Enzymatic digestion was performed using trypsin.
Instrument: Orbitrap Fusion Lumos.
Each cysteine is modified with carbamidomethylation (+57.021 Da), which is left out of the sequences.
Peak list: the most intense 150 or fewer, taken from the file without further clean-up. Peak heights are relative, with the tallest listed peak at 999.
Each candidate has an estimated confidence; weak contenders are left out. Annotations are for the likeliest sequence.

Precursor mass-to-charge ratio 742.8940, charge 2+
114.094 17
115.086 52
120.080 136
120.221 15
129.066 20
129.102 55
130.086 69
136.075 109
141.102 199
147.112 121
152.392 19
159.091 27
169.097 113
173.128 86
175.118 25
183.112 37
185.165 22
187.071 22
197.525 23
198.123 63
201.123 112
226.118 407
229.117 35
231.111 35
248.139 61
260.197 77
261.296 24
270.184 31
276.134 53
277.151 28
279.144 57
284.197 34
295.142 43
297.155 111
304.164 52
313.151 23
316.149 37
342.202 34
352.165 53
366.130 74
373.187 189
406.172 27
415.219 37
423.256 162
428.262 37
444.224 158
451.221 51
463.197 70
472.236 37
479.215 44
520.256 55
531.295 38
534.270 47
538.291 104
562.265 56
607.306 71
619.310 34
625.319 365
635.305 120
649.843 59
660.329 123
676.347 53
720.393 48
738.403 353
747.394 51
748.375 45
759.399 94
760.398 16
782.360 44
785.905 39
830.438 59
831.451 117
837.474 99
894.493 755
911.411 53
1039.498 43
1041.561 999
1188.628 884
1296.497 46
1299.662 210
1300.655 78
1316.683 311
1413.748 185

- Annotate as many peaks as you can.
  y1 +K 147.112 | y2 +L 260.197 | y3 +Y 423.256 | y4 +D 538.291 | y5 +S 625.319 | y6 +I 738.403 | y7 +V 837.474 | y8 +G 894.493 | y9 +F 1041.561 | y10 +F 1188.628 | y11 +Q 1316.683 | y12 +P 1413.748 | b2 +AP 169.097 | b3 +Q 297.155 | b4 +F 444.224 | y1-H2O 129.102 | y1-NH3 130.086 | y5-H2O 607.306 | y6-H2O 720.393 | y11-NH3 1299.662 | y11-H2O²⁺ 649.843 | b3-H2O 279.144 | a2 141.102 | int(IS-CO) 173.128 | int(IS-H2O) 183.112 | int(PQ-CO) 198.123 | int(IS) 201.123 | int(PQ) 226.118 | int(QF-CO) 248.139 | int(GVI) 270.184 | int(QF) 276.134 | int(FF) 295.142 | int(FGV) 304.164 | int(ISD) 316.149 | int(FFG) 352.165 | int(SDY) 366.130 | int(PQF) 373.187 | int(VISD) 415.219 | int(ISDY) 479.215 | int(PQFF) 520.256 | int(PQFFGV) 676.347 | imm F 120.080 | imm Y 136.075 | y11-NH3 isotope 1300.655

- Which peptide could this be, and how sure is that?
  APQFFGVISDYLK
Reliability: 99%
Alternative assignments: nothing close

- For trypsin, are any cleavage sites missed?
  No.